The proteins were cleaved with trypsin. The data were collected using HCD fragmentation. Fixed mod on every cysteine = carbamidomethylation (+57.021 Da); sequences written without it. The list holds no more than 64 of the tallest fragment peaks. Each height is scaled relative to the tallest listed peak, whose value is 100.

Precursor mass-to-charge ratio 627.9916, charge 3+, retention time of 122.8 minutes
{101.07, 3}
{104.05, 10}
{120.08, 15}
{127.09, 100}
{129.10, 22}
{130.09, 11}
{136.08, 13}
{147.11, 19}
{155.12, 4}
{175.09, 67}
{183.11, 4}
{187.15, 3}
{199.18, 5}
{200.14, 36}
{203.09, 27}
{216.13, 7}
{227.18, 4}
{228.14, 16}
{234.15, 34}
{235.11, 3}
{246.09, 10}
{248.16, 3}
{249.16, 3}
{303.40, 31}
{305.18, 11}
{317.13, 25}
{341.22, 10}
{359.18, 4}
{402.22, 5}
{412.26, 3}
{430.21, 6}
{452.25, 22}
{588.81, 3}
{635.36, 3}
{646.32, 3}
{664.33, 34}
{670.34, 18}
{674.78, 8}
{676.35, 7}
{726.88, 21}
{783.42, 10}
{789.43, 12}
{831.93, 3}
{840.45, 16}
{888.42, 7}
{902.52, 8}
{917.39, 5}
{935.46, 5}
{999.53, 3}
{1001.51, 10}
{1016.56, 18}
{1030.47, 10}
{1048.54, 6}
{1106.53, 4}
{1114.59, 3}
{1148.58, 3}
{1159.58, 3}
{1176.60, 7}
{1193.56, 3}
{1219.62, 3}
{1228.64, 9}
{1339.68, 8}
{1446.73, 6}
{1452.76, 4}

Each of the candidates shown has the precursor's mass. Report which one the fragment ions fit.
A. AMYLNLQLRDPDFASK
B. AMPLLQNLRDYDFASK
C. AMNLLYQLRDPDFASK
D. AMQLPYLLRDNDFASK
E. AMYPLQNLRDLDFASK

It's C: AMNLLYQLRDPDFASK. b and y ions matched in the spectrum: 11 for A, 6 for B, 18 for C, 6 for D and 6 for E.

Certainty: very high
What each peak is: 101.07 [Imm-Q] | 104.05 [Imm-M] | 120.08 [Imm-F] | 129.10 [y1-H2O] | 130.09 [y1-NH3] | 136.08 [Imm-Y] | 147.11 [y1] | 175.09 [a2] | 199.18 [int(LL-CO)] | 200.14 [int(NL-CO)] | 203.09 [b2] | 216.13 [y2-H2O] | 227.18 [int(LL)] | 228.14 [int(NL)] | 234.15 [y2] | 246.09 [int(MN)] | 305.18 [y3] | 317.13 [b3] | 341.22 [int(NLL)] | 359.18 [int(MNL)] | 402.22 [a4] | 430.21 [b4] | 452.25 [y4] | 588.81 [y10 2+] | 646.32 [y6-H2O] | 664.33 [y6] | 670.34 [y11 2+] | 726.88 [y12 2+] | 783.42 [y13 2+] | 831.93 [y14-NH3 2+] | 840.45 [y14 2+] | 935.46 [y8] | 1048.54 [y9] | 1159.58 [y10-NH3] | 1176.60 [y10] | 1339.68 [y11] | 1452.76 [y12]